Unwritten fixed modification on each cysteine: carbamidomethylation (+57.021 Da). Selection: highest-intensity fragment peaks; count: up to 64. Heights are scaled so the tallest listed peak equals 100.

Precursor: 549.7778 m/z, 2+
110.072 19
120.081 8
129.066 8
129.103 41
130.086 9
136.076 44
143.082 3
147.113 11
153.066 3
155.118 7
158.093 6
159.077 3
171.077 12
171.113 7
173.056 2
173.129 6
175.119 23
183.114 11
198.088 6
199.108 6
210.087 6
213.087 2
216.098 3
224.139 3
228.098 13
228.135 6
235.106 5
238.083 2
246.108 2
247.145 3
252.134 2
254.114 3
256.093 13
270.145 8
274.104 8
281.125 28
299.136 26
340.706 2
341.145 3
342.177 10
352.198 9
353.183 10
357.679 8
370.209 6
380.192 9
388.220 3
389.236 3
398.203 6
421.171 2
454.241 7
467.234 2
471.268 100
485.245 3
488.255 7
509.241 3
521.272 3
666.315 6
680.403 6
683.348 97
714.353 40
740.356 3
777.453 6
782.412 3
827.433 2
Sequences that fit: {"AGSTVPDGPAAR": "high"}
PTMs: none
Explained intensity: 45%
Protein: Adenylyl cyclase-associated protein (NCU08008, Q7SAN3)
Location: 331-342
Taxon: Neurospora crassa
Order taken from the database: A1-G2, P6-D7, G8-A11
Matched peaks: 129.066 = b2 | 143.082 = internal-AA | 158.093 = y1-17 | 173.056 = internal-DG | 175.119 = y1 | 198.088 = b3-18 | 213.087 = internal-PD | 216.098 = b3 | 228.098 = internal-GST-18 | 246.108 = internal-GST | 299.136 = b4-18 | 341.145 = internal-DGPA | 342.177 = y7^2 | 398.203 = b5-18 | 454.241 = y5-17 | 471.268 = y5 | 666.315 = y7-17 | 683.348 = y7 | 782.412 = y8

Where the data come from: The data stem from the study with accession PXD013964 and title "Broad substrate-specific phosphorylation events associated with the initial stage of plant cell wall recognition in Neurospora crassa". The material is from Neurospora crassa. Digestion: trypsin. Spectra from Q Exactive.